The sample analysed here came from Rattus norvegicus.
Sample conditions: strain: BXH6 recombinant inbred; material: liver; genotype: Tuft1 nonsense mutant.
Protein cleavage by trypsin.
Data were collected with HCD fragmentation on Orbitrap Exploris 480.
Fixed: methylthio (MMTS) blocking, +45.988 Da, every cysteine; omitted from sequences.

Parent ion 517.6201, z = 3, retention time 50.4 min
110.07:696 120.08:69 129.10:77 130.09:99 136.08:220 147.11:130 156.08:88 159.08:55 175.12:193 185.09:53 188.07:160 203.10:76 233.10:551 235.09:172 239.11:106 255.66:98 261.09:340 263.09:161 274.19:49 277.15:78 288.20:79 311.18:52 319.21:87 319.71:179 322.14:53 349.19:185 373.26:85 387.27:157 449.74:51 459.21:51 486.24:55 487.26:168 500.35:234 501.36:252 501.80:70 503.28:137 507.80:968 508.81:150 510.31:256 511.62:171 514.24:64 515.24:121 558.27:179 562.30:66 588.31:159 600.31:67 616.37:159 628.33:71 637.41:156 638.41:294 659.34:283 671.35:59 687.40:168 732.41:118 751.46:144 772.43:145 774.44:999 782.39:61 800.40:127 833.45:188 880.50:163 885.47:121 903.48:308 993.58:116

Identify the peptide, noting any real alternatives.
HTGYVIELQHVVR
Chance of being right: 0.99
Next best: none close

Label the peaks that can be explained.
H immonium	110.07
y4	510.31
Y immonium	136.08
y1	175.12
b5	558.27
precursor-H2O³⁺	511.62
y7	880.50
y6	751.46
b7	800.40
y8	993.58
b2	239.11
y4²⁺	255.66
y3	373.26
b7-H2O	782.39
b6	671.35
int TGY	322.14
y5-NH3²⁺	311.18
y2	274.19
Apparently also in the isolation window: CLIATGGTPR, 2+, precursor 517.76. Ions: b2 263.09, y5 487.26, y6 588.31, y7 659.34, y8 772.43